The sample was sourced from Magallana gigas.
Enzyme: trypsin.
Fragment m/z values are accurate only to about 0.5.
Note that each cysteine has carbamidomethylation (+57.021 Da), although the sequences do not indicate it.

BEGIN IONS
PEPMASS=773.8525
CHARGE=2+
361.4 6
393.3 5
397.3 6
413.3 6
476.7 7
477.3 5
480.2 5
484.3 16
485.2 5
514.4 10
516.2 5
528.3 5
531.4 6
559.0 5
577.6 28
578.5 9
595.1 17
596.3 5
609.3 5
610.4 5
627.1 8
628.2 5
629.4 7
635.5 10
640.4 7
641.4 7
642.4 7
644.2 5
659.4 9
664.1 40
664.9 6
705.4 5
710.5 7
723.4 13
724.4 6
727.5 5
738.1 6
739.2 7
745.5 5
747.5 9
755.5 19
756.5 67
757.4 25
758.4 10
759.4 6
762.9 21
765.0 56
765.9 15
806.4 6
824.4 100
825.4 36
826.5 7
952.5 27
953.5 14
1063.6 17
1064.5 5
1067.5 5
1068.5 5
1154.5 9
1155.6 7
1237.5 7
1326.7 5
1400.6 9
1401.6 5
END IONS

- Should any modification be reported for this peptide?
  No reportable modification.

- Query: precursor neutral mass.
  It is 1545.690 Da, since (m/z − 1.00728) × 2 gives that value.

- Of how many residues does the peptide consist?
  Length: 15 residues.

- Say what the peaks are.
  [(824.4, "y8"), (765.0, "precursor-H2O²⁺"), (664.1, "y13²⁺"), (825.4, "y8 13C"), (952.5, "y9"), (595.1, "b6"), (1063.6, "b11"), (484.3, "y4"), (953.5, "y9 13C"), (723.4, "b7"), (635.5, "y12²⁺"), (1154.5, "y11"), (1400.6, "b14"), (1237.5, "b13"), (640.4, "y6"), (1155.6, "y11 13C"), (806.4, "y8-H2O"), (724.4, "b7 13C"), (397.3, "y3"), (485.2, "y4 13C"), (480.2, "b5"), (1064.5, "b11 13C"), (705.4, "b7-H2O"), (745.5, "y14²⁺"), (393.3, "b4"), (1401.6, "b14 13C"), (1326.7, "y13"), (1067.5, "y10"), (727.5, "y7"), (596.3, "b6 13C")]

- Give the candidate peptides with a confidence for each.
  GYGDSDKPSGVSSYK (99%)

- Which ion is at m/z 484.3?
  That's y4 at m/z 484.3, in other words the last 4 residues (SSYK), charge 1+.

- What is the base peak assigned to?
  That peak, m/z 824.4, is y8: the last 8 residues (PSGVSSYK), charge 1+.